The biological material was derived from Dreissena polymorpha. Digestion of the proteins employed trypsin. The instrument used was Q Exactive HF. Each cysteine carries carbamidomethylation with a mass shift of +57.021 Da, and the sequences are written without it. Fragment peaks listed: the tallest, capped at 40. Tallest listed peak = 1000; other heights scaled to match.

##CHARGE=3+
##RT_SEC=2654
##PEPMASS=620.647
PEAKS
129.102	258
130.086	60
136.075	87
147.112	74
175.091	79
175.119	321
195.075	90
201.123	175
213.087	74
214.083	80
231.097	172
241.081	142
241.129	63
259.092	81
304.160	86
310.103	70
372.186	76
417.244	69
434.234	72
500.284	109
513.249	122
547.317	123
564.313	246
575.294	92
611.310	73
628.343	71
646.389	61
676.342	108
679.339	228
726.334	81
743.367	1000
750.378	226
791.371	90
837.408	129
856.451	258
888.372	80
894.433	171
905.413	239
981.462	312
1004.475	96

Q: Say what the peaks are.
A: y1 +K at 147.112, y5 at 575.294, y6 +T at 676.342, y7 +D at 791.371, y8 +N at 905.413, y9 +V at 1004.475, b4 at 500.284, b5 +Q at 628.343, b6 +D at 743.367, b6++ at 372.186, b7 +I at 856.451, y1-H2O at 129.102, y1-NH3 at 130.086, y8-NH3 at 888.372, b2-NH3 at 241.129, b5-NH3 at 611.310, b6-NH3 at 726.334

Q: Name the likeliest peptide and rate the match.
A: TRLEQDIVNDTSGHFK
Probability: 99%